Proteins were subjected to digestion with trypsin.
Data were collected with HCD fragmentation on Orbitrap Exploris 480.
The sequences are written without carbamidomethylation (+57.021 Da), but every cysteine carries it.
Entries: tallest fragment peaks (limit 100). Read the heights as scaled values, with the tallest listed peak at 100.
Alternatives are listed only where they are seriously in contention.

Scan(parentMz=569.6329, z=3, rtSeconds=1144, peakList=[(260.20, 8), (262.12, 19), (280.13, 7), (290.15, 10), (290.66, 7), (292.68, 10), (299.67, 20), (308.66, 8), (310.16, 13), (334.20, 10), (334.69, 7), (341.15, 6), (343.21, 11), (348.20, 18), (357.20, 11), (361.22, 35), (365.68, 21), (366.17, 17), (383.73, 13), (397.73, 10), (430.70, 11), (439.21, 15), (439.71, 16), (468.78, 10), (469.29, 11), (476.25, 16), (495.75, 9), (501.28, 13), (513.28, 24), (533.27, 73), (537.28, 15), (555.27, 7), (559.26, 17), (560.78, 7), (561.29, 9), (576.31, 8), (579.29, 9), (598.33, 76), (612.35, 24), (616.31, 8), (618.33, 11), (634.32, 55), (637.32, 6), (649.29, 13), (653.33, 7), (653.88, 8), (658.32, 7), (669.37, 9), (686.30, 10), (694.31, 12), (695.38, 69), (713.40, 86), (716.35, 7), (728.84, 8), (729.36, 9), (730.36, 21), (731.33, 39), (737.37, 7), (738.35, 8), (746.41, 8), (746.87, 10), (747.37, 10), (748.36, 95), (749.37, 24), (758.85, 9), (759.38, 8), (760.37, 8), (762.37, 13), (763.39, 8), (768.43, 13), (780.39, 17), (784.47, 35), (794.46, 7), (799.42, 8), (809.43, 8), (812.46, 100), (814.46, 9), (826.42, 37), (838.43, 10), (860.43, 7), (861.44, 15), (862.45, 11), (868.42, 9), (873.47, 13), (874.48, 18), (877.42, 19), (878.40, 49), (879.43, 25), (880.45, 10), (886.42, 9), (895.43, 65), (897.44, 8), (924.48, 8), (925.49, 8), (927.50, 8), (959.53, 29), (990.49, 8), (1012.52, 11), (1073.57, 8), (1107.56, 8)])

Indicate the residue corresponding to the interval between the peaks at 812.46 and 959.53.
Observed 147.07, residue mass 147.07, matched to phenylalanine (F).

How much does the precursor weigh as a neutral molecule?
Using (m/z − 1.00728) × 3, the mass is 1705.877 Da.

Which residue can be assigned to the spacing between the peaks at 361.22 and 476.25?
The two peaks differ by 115.03; this matches aspartate (D), residue mass 115.03.

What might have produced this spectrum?
LRQDVTVFNTGDSVR, probability 99%

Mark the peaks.
y_3 +SVR 361.22, y_4 +D 476.25, y_5 +G 533.27, y_6 +T 634.32, y_7 +N 748.36, y_8 +F 895.43, b_4 513.28, b_5 +V 612.35, b_6 +T 713.40, b_6++ 357.20, b_7 +V 812.46, b_8 +F 959.53, b_9 +N 1073.57, y_3-H2O 343.21, y_6-H2O++ 308.66, y_7-H2O 730.36, y_7-NH3 731.33, y_7-H2O++ 365.68, y_7-NH3++ 366.17, y_8-H2O 877.42, y_8-NH3 878.40, y_8-H2O++ 439.21, y_8-NH3++ 439.71, b_6-H2O 695.38, b_6-H2O++ 348.20, b_7-H2O 794.46, b_7-H2O++ 397.73, internal FN 262.12

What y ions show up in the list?
y3, y4, y5, y6, y7 and y8.